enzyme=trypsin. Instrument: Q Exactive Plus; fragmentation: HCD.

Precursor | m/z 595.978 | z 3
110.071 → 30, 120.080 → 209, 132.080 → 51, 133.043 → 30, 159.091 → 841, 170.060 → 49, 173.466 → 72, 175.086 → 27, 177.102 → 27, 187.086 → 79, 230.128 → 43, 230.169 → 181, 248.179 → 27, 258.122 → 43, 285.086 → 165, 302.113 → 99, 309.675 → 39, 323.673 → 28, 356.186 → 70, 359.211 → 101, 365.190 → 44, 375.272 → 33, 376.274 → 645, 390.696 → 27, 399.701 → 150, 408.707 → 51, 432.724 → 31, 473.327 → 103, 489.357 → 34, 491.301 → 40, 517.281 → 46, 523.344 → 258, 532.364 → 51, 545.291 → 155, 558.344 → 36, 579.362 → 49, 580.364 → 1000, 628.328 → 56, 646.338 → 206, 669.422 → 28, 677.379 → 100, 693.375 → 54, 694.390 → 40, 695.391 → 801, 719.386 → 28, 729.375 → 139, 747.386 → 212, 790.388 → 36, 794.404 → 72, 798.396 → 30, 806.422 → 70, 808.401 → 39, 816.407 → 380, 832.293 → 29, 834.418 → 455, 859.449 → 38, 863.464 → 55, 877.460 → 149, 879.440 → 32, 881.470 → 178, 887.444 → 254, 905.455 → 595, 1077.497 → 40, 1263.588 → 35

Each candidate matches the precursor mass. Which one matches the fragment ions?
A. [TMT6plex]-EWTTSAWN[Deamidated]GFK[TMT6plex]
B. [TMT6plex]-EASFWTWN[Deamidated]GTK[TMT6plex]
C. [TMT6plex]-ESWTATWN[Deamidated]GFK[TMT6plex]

[TMT6plex]-EWTTSAWN[Deamidated]GFK[TMT6plex], candidate A.

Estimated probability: 99%
Peak identities:
120.080  F immonium
159.091  W immonium
230.128  internal AW-CO
230.169  cleaved tag
258.122  internal AW
302.113  internal WN[Deamidated]
359.211  b1
376.274  y1
432.724  y5-NH3 2+
523.344  y2
545.291  b2
580.364  y3
628.328  b3-H2O
646.338  b3
677.379  y4-H2O
695.391  y4
719.386  a4
729.375  b4-H2O
747.386  b4
806.422  a5
816.407  b5-H2O
834.418  b5
877.460  a6
881.470  y5
887.444  b6-H2O
905.455  b6
1263.588  b9